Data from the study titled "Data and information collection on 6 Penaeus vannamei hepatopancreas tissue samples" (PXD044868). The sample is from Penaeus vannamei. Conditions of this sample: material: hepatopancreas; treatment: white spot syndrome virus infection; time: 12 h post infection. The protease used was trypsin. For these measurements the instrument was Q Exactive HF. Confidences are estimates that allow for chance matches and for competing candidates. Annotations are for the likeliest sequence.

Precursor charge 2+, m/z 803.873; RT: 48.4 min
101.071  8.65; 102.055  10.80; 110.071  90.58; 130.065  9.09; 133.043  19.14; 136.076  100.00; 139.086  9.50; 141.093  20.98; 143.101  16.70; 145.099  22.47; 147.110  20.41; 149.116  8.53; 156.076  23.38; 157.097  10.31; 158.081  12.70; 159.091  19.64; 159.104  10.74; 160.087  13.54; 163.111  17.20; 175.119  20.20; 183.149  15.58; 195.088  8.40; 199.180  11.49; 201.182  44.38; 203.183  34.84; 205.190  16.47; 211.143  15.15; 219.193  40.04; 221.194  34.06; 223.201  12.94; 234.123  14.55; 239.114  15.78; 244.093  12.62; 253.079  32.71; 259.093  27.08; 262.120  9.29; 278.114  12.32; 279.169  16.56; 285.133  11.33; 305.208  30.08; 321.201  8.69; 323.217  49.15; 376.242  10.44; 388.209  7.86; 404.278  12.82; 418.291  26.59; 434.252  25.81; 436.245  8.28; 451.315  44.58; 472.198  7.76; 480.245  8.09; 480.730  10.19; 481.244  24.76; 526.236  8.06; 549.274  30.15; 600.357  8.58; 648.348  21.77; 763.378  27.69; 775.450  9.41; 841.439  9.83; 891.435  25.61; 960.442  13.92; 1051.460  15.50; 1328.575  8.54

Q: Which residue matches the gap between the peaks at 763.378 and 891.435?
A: Between the peaks lies a gap of 128.057, matching glutamine (Q), for which the residue mass is 128.059.

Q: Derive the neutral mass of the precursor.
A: Taking the proton mass 1.00728 off the m/z and then multiplying by 2 gives 1605.731 Da.

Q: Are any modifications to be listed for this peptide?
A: The answer is yes: an iTRAQ 8-plex tag on the N-terminus and carbamidomethylation on C6.

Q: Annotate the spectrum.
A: 279.169 y2 +FL; 434.252 b1 +(+304.21)-E; 549.274 b2 +D; 648.348 b3 +V; 763.378 b4 +D; 891.435 b5 +Q; 1051.460 b6 +C(+57.02); 1328.575 b8 +YN; 101.071 immonium Q; 102.055 immonium E; 133.043 immonium C(cam); 136.076 immonium Y

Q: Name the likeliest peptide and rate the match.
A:
#1 (+304.21)-EDVDQC(+57.02)YNFL [near certain]

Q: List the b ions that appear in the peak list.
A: b1, b2, b3, b4, b5, b6 and b8.